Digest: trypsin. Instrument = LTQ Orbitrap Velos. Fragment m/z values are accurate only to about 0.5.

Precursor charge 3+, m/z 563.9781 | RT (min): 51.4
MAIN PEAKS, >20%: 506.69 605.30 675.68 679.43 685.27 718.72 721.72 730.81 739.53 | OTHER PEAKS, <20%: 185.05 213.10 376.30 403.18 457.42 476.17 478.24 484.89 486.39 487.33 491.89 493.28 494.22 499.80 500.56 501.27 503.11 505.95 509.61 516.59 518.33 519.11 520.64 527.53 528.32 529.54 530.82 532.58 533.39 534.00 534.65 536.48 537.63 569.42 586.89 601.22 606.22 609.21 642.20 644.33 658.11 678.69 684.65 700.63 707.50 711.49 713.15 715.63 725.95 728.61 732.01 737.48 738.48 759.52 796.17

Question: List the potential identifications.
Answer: VLQLM[+15.9949]ENKISTIER
ID confidence: 99%

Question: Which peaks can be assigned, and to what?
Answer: 739.53 (y12 2+); 718.72 (y6); 685.27 (b12-H2O 2+); 605.30 (y5); 675.68 (y11 2+); 518.33 (y4); 534.65 (b9-H2O 2+); 796.17 (y13 2+); 606.22 (y5 13C); 700.63 (y6-H2O)

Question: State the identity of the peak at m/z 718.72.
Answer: At m/z 718.72 the ion is y6, which denotes the last 6 residues (ISTIER), charge 1+.